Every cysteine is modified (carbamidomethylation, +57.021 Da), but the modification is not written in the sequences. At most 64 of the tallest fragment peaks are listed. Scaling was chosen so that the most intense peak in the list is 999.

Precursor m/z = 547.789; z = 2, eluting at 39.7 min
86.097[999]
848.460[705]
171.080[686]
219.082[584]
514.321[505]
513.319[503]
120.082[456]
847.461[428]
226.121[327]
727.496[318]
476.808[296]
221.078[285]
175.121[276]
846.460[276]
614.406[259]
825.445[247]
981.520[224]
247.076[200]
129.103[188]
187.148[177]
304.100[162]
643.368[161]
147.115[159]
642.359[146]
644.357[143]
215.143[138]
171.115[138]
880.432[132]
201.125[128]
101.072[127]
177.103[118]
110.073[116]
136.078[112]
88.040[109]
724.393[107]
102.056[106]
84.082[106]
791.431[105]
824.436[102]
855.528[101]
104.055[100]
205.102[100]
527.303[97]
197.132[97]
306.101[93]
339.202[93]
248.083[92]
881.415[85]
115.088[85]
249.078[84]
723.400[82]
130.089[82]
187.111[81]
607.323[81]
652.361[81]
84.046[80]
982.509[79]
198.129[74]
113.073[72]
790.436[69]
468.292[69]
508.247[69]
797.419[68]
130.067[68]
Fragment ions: 147.115 = y1 +K; 508.247 = y4 +TEM; 607.323 = y5 +V; 880.432 = y7 +SW; 215.143 = b2 +LT; 129.103 = y1-H2O; 130.089 = y1-NH3; 197.132 = b2-H2O; 187.148 = a2; 84.046 = imm E-H2O; 84.082 = imm K-NH3; 86.097 = imm L/I; 102.056 = imm E; 104.055 = imm M
Best candidate: LTSWVTEMK, probability 0.65
Observed mass: 1093.563 Da

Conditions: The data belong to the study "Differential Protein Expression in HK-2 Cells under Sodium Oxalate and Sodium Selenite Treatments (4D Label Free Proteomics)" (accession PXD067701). Organism: Homo sapiens. The sample: strain: HK-2; material: cells. The peptides come from proteins digested with trypsin. The instrument in this experiment was Q Exactive; ions were fragmented by HCD.